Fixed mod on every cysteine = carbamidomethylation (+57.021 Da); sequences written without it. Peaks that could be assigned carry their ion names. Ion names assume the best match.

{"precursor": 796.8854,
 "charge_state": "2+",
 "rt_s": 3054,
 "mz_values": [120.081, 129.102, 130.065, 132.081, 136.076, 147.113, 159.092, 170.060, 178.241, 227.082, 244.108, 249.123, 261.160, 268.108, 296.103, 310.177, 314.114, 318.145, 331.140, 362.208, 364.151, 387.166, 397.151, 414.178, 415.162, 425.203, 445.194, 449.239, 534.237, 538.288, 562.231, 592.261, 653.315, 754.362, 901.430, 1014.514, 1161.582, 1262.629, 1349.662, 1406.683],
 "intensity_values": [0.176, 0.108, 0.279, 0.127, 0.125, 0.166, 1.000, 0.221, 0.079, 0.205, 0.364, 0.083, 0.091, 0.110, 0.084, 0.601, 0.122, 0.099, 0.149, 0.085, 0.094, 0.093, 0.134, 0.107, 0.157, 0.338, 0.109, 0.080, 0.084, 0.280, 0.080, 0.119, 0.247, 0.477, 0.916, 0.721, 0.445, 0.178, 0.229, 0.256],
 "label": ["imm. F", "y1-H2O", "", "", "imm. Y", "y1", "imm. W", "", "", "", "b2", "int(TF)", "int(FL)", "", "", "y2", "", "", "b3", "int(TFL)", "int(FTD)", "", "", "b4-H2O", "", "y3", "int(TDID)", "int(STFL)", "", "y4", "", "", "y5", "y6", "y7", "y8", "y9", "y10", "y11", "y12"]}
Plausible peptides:
* WGSTFLFTDIDYK (confidence 0.99)
PTMs: none
Formula: C77H105N15O22
Bonds covered: 12 of 12
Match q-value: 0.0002
Stretches of unproven order: none

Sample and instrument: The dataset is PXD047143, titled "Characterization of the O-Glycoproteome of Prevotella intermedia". The sample was sourced from Prevotella intermedia ATCC 25611 = DSM 20706. Conditions of this sample: strain: ATCC 25611. Proteins were cut into peptides with trypsin. Fragmentation by HCD; spectra measured on Orbitrap Fusion Lumos.